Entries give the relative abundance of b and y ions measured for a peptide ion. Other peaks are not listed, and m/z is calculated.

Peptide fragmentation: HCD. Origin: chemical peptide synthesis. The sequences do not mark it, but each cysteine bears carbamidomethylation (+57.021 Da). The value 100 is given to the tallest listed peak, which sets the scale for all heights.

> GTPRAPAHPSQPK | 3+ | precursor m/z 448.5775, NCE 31
147.11,5% (y1)
159.08,7% (b2)
244.17,28% (y2)
278.66,32% (y5²⁺)
290.66,1% (b6²⁺)
347.19,8% (y6²⁺)
394.71,24% (b8²⁺)
412.23,3% (b4)
443.24,8% (b9²⁺)
459.26,12% (y4)
483.27,4% (b5)
486.75,6% (b10²⁺)
550.78,11% (b11²⁺)
556.31,100% (y5)
593.33,27% (y11²⁺)
599.31,2% (b12²⁺)
651.36,70% (b7)
693.37,2% (y6)
788.42,23% (b8)

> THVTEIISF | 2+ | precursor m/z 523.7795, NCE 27
166.09,52% (y1)
239.11,7% (b2)
253.12,100% (y2)
338.18,10% (b3)
341.18,2% (b6²⁺)
366.20,3% (y3)
397.72,2% (b7²⁺)
439.23,3% (b4)
441.24,9% (b8²⁺)
568.27,26% (b5)
681.36,91% (b6)
794.44,50% (b7)
881.47,13% (b8)

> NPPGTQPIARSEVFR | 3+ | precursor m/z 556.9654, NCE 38
175.12,14% (y1)
212.10,6% (b2)
322.19,2% (y2)
366.18,3% (b4)
421.26,6% (y3)
432.74,2% (y7²⁺)
489.28,2% (y8²⁺)
537.81,31% (y9²⁺)
550.30,1% (y4)
601.84,10% (y10²⁺)
637.33,6% (y5)
652.36,10% (y11²⁺)
680.87,45% (y12²⁺)
729.40,100% (y13²⁺)
1074.61,2% (y9)

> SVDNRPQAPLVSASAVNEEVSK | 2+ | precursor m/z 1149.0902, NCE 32
147.11,20% (y1)
187.11,10% (b2)
234.14,97% (y2)
302.13,3% (b3)
333.21,60% (y3)
462.26,47% (y4)
572.28,54% (b5)
589.32,21% (b11²⁺)
591.30,30% (y5)
632.84,9% (b12²⁺)
668.35,9% (b13²⁺)
669.33,3% (b6)
705.34,69% (y6)
711.87,11% (b14²⁺)
747.39,11% (b15²⁺)
796.92,12% (b16²⁺)
797.39,28% (b7)
804.41,26% (y7)
853.94,4% (b17²⁺)
863.45,4% (y17²⁺)
868.43,66% (b8)
875.45,19% (y8)
918.47,28% (b18²⁺)
962.48,23% (y9)
965.48,5% (b9)
982.99,12% (b19²⁺)
998.53,100% (y19²⁺)
1032.52,7% (b20²⁺)
1033.52,18% (y10)
1056.04,11% (y20²⁺)
1076.04,4% (b21²⁺)
1078.56,33% (b10)
1120.55,34% (y11)
1177.63,81% (b11)
1219.62,10% (y12)
1264.66,23% (b12)
1332.70,3% (y13)
1335.70,32% (b13)
1422.73,18% (b14)
1429.75,22% (y14)
1493.77,36% (b15)
1500.79,7% (y15)
1592.84,45% (b16)
1706.88,12% (b17)
1725.90,13% (y17)
1835.92,11% (b18)
1964.97,15% (b19)

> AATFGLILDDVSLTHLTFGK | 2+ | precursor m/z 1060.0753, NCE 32
143.08,4% (b2)
147.11,15% (y1)
204.13,23% (y2)
244.13,32% (b3)
351.20,30% (y3)
448.22,38% (b5)
452.25,45% (y4)
561.30,89% (b6)
565.33,21% (y5)
674.39,38% (b7)
702.39,40% (y6)
723.39,11% (y13²⁺)
779.93,4% (y14²⁺)
787.47,9% (b8)
803.44,38% (y7)
836.47,2% (y15²⁺)
864.98,13% (y16²⁺)
902.50,4% (b9)
916.53,17% (y8)
938.51,15% (y17²⁺)
1003.56,57% (y9)
1017.53,9% (b10)
1102.63,28% (y10)
1217.65,30% (y11)
1332.68,83% (y12)
1445.76,100% (y13)
1558.85,36% (y14)
1728.95,4% (y16)

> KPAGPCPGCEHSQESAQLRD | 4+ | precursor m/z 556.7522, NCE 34
134.04,8% (y1)
226.15,8% (b2)
266.15,2% (y4²⁺)
290.15,8% (y2)
297.19,7% (b3)
301.67,2% (y5²⁺)
306.15,11% (b6²⁺)
345.18,1% (y6²⁺)
354.21,51% (b4)
383.19,1% (b8²⁺)
403.23,20% (y3)
451.27,29% (b5)
531.29,29% (y4)
538.57,18% (y14³⁺)
585.78,8% (y10²⁺)
596.26,2% (b11²⁺)
602.33,21% (y5)
611.30,25% (b6)
639.77,3% (b12²⁺)
650.30,2% (y11²⁺)
689.36,22% (y6)
703.80,7% (b13²⁺)
730.32,10% (y12²⁺)
758.83,25% (y13²⁺)
765.37,1% (b8)
768.32,11% (b14²⁺)
807.35,100% (y14²⁺)
811.84,5% (b15²⁺)
818.40,11% (y7)
847.36,2% (b16²⁺)
887.37,2% (y15²⁺)
946.46,5% (y8)
1033.49,10% (y9)
1170.55,4% (y10)

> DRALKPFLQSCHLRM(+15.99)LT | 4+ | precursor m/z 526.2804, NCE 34
120.07,58% (y1)
272.14,14% (b2)
292.68,4% (b5²⁺)
341.21,36% (b6²⁺)
343.17,25% (b3)
357.21,4% (b9³⁺)
380.18,1% (y3)
393.72,9% (y6²⁺)
414.74,18% (b7²⁺)
456.26,90% (b4)
471.28,11% (b8²⁺)
485.25,18% (b12³⁺)
506.92,52% (y12³⁺)
522.95,1% (b13³⁺)
535.31,5% (b9²⁺)
536.29,20% (y4)
549.62,1% (y13³⁺)
574.98,21% (b14³⁺)
578.83,6% (b10²⁺)
581.28,10% (y9²⁺)
584.35,100% (b5)
623.99,18% (b15³⁺)
637.82,29% (y10²⁺)
649.37,15% (y5)
658.84,5% (b11²⁺)
661.69,8% (b16³⁺)
711.36,20% (y11²⁺)
727.37,6% (b12²⁺)
759.88,20% (y12²⁺)
786.43,5% (y6)
946.46,2% (y7)
1033.49,5% (y8)
1161.55,2% (y9)

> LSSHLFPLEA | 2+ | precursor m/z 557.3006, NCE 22
201.12,3% (b2)
219.10,23% (y2)
332.18,2% (y3)
391.71,18% (b7²⁺)
429.23,35% (y4)
448.26,17% (b8²⁺)
512.78,100% (b9²⁺)
538.30,8% (b5)
576.30,3% (y5)
685.37,52% (b6)
782.42,4% (b7)
895.50,59% (b8)
913.48,2% (y8)
1000.51,1% (y9)
1024.55,7% (b9)

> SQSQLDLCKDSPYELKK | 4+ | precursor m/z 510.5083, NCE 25
147.11,3% (y1)
194.65,1% (y3²⁺)
216.10,73% (b2)
275.21,2% (y2)
303.13,3% (b3)
388.29,5% (y3)
389.23,8% (y6²⁺)
423.22,1% (y10³⁺)
431.19,2% (b4)
432.74,6% (y7²⁺)
460.91,10% (y11³⁺)
490.26,2% (y8²⁺)
499.25,6% (y12³⁺)
517.33,10% (y4)
536.95,7% (y13³⁺)
544.27,1% (b5)
554.31,4% (y9²⁺)
579.63,7% (y14³⁺)
588.27,1% (b10²⁺)
608.65,100% (y15³⁺)
631.79,4% (b11²⁺)
634.32,11% (y10²⁺)
651.33,1% (y16³⁺)
659.30,2% (b6)
680.40,4% (y5)
690.86,10% (y11²⁺)
748.38,23% (y12²⁺)
777.45,5% (y6)
804.92,41% (y13²⁺)
864.48,1% (y7)
979.51,1% (y8)

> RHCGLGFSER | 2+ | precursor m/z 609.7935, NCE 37
175.12,100% (y1)
294.17,11% (b2)
304.16,3% (y2)
312.66,3% (b5²⁺)
341.17,11% (b6²⁺)
391.19,8% (y3)
414.70,3% (b7²⁺)
454.20,6% (b3)
458.22,6% (b8²⁺)
511.22,8% (b4)
522.74,6% (b9²⁺)
531.74,22% (y9²⁺)
595.28,14% (y5)
624.30,11% (b5)
681.32,28% (b6)
708.37,6% (y6)
765.39,33% (y7)
828.39,19% (b7)
915.43,11% (b8)
925.42,64% (y8)
1044.47,25% (b9)
1062.48,58% (y9)

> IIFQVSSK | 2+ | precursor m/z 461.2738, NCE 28
227.18,18% (b2)
234.14,2% (y2)
321.18,8% (y3)
348.19,3% (y6²⁺)
420.25,9% (y4)
548.30,7% (y5)
695.37,100% (y6)
808.46,18% (y7)

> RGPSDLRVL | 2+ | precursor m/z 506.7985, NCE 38
132.10,4% (y1)
214.13,3% (b2)
231.17,5% (y2)
387.27,23% (y3)
391.72,23% (b7²⁺)
398.21,5% (b4)
400.24,3% (y7²⁺)
441.25,15% (b8²⁺)
500.36,85% (y4)
513.24,100% (b5)
615.38,1% (y5)
626.33,9% (b6)
702.41,3% (y6)
799.47,8% (y7)
856.49,15% (y8)

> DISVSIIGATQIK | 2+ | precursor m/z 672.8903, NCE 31
147.11,10% (y1)
229.12,41% (b2)
260.20,8% (y2)
316.15,29% (b3)
365.73,1% (y7²⁺)
388.26,6% (y3)
415.22,5% (b4)
489.30,19% (y4)
502.25,9% (b5)
560.34,14% (y5)
615.33,3% (b6)
617.36,84% (y6)
728.42,1% (b7)
730.45,82% (y7)
843.53,29% (y8)
930.56,100% (y9)
1029.63,16% (y10)
1116.66,38% (y11)

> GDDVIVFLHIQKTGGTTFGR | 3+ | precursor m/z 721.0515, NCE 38
173.06,30% (b2)
175.12,18% (y1)
288.08,100% (b3)
379.21,8% (y3)
387.15,23% (b4)
480.26,5% (y4)
500.24,2% (b5)
581.30,2% (y5)
638.33,7% (y6)
651.85,24% (y12²⁺)
695.35,26% (y7)
708.39,9% (y13²⁺)
746.37,2% (b7)
781.93,15% (y14²⁺)
796.39,35% (y8)
831.46,12% (y15²⁺)
888.00,6% (y16²⁺)
924.49,30% (y9)
1052.55,63% (y10)
1165.63,41% (y11)
1302.69,16% (y12)